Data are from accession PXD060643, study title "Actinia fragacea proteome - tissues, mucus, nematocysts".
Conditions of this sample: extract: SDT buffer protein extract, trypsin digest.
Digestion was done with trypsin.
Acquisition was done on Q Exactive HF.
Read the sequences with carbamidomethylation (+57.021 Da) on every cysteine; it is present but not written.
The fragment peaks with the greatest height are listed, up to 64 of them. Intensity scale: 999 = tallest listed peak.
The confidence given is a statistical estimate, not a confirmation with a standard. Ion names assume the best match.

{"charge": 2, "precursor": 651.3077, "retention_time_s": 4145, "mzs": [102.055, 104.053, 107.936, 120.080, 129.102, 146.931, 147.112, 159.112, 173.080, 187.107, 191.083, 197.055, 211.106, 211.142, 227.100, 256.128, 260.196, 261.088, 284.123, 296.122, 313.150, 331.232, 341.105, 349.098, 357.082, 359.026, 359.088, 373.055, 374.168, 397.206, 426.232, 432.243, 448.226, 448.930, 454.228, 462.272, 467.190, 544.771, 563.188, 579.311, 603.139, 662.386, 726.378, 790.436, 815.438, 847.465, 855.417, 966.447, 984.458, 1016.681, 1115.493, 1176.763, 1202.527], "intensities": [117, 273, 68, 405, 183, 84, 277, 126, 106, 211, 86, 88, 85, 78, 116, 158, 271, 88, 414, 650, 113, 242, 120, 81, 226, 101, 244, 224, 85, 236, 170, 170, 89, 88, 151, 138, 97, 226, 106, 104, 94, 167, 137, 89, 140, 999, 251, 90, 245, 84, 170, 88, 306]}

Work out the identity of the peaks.
102.055 imm. E, 104.053 imm. M, 120.080 imm. F, 129.102 y1-H2O, 147.112 y1, 159.112 a2, 187.107 b2, 260.196 y2, 432.243 y4, 467.190 internal FFGD, 579.311 y5, 726.378 y6, 855.417 y7, 966.447 y8-H2O, 984.458 y8, 1115.493 y9, 1202.527 y10

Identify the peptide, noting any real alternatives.
1. VSMEEFFGDLK [secure]

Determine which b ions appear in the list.
b2.

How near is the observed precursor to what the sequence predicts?
The m/z should be 651.3077 in theory, so the error is -0.1 ppm.